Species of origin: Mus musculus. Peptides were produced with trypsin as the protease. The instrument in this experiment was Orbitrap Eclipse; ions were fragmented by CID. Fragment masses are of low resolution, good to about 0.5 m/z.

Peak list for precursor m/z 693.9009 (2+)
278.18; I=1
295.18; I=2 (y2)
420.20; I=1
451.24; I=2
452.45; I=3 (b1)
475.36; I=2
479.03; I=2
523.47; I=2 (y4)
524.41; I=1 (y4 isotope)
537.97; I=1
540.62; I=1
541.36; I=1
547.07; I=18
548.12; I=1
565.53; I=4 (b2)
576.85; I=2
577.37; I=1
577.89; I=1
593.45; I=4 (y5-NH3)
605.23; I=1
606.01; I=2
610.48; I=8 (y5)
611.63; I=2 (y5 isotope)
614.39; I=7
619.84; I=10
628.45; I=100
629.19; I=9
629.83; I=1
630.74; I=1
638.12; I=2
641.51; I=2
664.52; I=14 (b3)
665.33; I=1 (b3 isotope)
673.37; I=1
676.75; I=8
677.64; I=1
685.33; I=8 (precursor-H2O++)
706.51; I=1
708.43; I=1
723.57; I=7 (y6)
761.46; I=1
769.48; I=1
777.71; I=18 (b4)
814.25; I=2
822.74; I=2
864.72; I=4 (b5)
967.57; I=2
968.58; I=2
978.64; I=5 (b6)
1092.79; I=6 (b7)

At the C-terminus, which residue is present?
The residue is leucine or isoleucine (L/I).

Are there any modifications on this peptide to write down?
Yes. Present: a TMTpro tag on the N-terminus.

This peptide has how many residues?
9 residues in total.

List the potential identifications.
[TMTpro]-FIVLSNNYL (very high, 99%)